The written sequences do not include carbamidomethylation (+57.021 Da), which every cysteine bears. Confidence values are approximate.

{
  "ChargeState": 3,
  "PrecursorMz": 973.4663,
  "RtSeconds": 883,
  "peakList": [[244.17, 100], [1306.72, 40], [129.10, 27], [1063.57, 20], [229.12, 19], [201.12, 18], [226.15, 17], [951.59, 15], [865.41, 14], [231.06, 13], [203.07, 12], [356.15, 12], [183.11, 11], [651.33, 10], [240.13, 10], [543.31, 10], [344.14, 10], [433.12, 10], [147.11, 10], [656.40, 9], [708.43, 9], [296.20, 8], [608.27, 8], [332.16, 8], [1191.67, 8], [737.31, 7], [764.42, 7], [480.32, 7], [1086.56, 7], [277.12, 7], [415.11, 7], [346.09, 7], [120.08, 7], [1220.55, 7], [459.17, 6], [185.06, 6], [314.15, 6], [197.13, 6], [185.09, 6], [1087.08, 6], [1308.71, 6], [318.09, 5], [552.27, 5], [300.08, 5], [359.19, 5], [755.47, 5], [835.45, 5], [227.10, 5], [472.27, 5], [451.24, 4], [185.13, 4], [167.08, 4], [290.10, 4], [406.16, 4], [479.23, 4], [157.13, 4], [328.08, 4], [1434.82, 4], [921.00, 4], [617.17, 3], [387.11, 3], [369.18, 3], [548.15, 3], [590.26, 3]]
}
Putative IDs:
1. LDDDSDSPSFFEEKPEEPVVLALDPK | 0.99
Monoisotopic mass: 2917.3757 Da
Precursor error: +0.5 ppm
Order not shown by the fragments: L1-D2, S5-E13, P15-E17, P18-V19
Fragment annotation:
147.11	y1
244.17	y2
359.19	y3
472.27	y4
543.31	y5
656.40	y6
755.47	y7
951.59	y9
1306.72	y12
1434.82	y13
229.12	b2
344.14	b3
459.17	b4
129.10	y1-H2O
226.15	y2-H2O
1191.67	y11-H2O
201.12	a2
157.13	int LA-CO
167.08	int SP-H2O
185.06	int DS-H2O
185.09	int SP
185.13	int LA
197.13	int PV
203.07	int DS
227.10	int PE
231.06	int DD
277.12	int FE
290.10	int SDS
296.20	int PVV
300.08	int DDS-H2O
314.15	int PSF-H2O
318.09	int DDS
332.16	int PSF
346.09	int DDD
356.15	int PEE
406.16	int FEE
433.12	int DDDS
479.23	int PSFF
480.32	int PVVLA
552.27	int PEEPV
608.27	int PSFFE
651.33	int PEEPVV
737.31	int PSFFEE
120.08	immonium F

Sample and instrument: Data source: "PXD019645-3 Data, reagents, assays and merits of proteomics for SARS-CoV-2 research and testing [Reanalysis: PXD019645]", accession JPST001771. The sample: material: cells. Proteins were subjected to digestion with trypsin. Instrument = Orbitrap Fusion Lumos.